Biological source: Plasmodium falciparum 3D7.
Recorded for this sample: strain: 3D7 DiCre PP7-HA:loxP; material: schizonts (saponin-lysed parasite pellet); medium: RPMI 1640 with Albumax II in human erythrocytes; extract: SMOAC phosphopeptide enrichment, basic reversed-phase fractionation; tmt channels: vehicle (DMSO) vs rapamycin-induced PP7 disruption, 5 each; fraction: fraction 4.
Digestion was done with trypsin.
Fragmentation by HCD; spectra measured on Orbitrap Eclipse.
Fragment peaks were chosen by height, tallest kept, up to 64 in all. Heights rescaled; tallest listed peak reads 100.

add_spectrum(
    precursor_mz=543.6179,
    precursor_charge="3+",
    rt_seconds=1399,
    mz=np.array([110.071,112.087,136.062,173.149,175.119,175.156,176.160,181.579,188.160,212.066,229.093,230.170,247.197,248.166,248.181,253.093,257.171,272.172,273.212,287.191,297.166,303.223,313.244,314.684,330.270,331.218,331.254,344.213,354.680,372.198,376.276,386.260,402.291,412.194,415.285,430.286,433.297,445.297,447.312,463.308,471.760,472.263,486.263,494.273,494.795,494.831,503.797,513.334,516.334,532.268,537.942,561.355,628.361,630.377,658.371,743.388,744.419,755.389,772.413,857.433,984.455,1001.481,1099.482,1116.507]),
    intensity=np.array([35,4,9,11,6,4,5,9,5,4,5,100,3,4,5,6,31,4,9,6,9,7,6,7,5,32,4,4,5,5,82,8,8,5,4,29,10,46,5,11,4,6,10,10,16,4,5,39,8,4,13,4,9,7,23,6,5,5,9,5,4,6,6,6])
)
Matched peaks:
y1 376.28
y2 513.33
y2 2+ 257.17
y3 628.36
y3 2+ 314.68
y4 743.39
y4 2+ 372.20
y5 857.43
b1 331.22
b2 430.29
b4 658.37
b5 772.41
b7 1001.48
b8 1116.51
b5-NH3 755.39
b7-NH3 984.46
b8-NH3 1099.48
a1 303.22
a2 402.29
a3 516.33
a4 630.38
a5 744.42
prec-NH3 3+ 537.94
int NN 229.09
int DH 253.09
H immonium 110.07
tag ion 230.17
Interpretation: (+229.16)-TVNNNNDDHK(+229.16) (confidence 0.99)
Calculated mass: 1627.8320 Da; Backbone bonds with an ion: 8 of 9; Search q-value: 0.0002; Taxon: Plasmodium falciparum; Observed mass: 1627.832 Da; Order taken from the database: none